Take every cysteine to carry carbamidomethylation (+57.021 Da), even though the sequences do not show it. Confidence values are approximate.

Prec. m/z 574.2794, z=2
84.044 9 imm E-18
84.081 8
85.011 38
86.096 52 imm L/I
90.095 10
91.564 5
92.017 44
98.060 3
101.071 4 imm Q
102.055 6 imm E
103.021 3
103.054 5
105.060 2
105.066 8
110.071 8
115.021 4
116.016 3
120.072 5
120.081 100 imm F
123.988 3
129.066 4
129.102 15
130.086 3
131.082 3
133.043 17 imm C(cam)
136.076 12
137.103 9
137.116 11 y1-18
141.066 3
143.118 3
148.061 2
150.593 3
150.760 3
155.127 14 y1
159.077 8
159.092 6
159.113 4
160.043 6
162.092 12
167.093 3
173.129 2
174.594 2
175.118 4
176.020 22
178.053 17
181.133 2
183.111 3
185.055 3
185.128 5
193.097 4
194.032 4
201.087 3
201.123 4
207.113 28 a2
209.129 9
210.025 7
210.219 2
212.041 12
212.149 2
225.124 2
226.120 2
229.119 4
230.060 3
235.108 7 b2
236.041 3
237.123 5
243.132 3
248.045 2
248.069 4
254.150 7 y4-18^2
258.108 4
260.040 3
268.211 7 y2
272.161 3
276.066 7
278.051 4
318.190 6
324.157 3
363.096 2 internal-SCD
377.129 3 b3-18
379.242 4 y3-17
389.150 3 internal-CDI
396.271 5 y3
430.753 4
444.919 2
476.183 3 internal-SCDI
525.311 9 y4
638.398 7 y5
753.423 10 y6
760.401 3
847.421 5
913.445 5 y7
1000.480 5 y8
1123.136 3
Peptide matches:
1. FSCDIEQLK(+8.01) - 0.98
Calculated monoisotopic mass: 1146.5471 Da; Precursor mass error: -2.4 ppm; Share of listed intensity explained: 43%; Cleavages seen: 8 of 8; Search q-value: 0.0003; Protein match: SPATS2-like protein (SPATS2L, Q9NUQ6); Residues: 337-345; Order not fixed by the main ion series: none

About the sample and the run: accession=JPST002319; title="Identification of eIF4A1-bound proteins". The analysed material came from Homo sapiens. Peptides were produced with trypsin as the protease. The instrument was Q Exactive.